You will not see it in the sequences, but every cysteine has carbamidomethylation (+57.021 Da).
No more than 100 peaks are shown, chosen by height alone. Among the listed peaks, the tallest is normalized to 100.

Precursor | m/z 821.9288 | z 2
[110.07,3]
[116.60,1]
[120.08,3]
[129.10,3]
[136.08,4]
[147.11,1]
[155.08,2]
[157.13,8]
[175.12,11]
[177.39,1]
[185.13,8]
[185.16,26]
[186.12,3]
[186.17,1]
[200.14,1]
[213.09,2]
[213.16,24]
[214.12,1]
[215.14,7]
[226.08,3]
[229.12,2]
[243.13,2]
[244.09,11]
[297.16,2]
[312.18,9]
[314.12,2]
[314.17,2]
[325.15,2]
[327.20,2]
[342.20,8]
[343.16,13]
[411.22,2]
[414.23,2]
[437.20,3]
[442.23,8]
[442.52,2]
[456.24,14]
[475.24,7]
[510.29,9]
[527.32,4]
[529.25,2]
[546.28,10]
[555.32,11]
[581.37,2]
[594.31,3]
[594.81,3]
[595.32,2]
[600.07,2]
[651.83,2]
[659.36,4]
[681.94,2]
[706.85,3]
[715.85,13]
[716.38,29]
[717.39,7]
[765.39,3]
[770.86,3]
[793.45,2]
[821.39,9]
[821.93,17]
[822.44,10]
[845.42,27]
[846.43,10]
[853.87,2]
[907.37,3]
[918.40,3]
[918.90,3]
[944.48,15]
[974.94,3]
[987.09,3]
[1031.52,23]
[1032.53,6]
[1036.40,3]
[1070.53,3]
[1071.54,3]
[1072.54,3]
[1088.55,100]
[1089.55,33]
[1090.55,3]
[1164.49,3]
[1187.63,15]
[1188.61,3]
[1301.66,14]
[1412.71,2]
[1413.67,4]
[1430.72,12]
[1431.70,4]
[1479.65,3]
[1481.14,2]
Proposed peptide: IVENVGSVEGLAYHR - 99%
Modifications: none; Molecular formula: C72H115N21O23; Theoretical neutral mass: 1641.8475 Da; Mass error: -2.7 ppm; Observed mass: 1641.843 Da; Residues whose order the peaks leave open: none
Peak assignments: 175.12 y1, 312.18 y2, 475.24 y3, 546.28 y4, 659.36 y5, 716.38 y6, 845.42 y7, 944.48 y8, 1031.52 y9, 1088.55 y10, 1187.63 y11, 594.31 y11^2, 1301.66 y12, 1430.72 y13, 715.85 y13^2, 765.39 y14^2, 213.16 b2, 342.20 b3, 456.24 b4, 555.32 b5, 529.25 y4-NH3, 1070.53 y10-H2O, 1413.67 y13-NH3, 706.85 y13-H2O^2, 185.16 a2, 527.32 a5, 821.93 prec^2, 157.13 LA-CO internal, 185.13 LA internal, 186.12 NV-CO internal, 214.12 NV internal, 226.08 EN-H2O internal, 229.12 VE internal, 244.09 EN internal, 325.15 VEN-H2O internal, 343.16 VEN internal, 442.23 VENV internal, 110.07 immonium H, 136.08 immonium Y, 186.17 a2 13C, 594.81 y11^2 13C, 595.32 y11^2 13C2, 717.39 y6 13C, 822.44 prec^2 13C, 846.43 y7 13C, 1089.55 y10 13C, 1090.55 y10 13C2

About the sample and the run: Source organism: Homo sapiens. The experiment used HCD for fragmentation.